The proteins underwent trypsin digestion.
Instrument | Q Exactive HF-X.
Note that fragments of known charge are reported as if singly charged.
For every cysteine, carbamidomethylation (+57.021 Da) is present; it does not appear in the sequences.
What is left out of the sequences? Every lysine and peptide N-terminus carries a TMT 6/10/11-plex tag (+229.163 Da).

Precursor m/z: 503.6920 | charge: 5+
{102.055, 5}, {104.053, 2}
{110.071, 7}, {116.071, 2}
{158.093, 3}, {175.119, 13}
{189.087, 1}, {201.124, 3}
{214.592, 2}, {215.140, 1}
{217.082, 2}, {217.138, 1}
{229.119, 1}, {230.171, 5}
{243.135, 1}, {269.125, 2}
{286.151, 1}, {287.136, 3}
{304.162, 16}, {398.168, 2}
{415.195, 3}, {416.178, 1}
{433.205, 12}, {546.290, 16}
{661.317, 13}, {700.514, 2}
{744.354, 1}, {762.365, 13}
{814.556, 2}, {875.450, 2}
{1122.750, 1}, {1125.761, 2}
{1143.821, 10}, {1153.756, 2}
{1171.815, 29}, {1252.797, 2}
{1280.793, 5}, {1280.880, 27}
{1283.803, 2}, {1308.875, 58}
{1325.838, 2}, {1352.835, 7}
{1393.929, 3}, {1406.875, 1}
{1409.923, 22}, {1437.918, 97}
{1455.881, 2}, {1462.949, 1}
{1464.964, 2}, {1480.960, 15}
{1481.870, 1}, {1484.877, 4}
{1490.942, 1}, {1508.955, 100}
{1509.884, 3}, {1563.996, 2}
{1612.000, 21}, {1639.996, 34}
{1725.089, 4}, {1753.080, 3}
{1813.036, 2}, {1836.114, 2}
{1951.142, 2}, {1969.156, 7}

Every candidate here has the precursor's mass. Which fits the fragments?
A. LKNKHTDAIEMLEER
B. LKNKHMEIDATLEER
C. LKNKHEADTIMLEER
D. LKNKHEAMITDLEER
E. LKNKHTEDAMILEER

D - LKNKHEAMITDLEER.

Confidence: 0.99
Annotated peaks:
ion	m/z
y1	175.12
y2	304.16
y3	433.21
y4	546.29
y5	661.32
y6	762.37
y7	875.45
b2	700.51
b3	814.56
b4	1171.82
b5	1308.88
b6	1437.92
b7	1508.96
b8	1640.00
b9	1753.08
b11	1969.16
y1-NH3	158.09
y2-H2O	286.15
y2-NH3	287.14
y3-H2O	415.20
y3-NH3	416.18
y6-H2O	744.35
b7-H2O	1490.94
b10-H2O	1836.11
b11-H2O	1951.14
a4	1143.82
a5	1280.88
a6	1409.92
a7	1480.96
a8	1612.00
a9	1725.09
int. TD-CO	189.09
int. DL-CO	201.12
int. IT	215.14
int. TD	217.08
int. DL	229.12
int. LE	243.14
immonium E	102.06
immonium M	104.05
immonium H	110.07
cleaved tag	230.17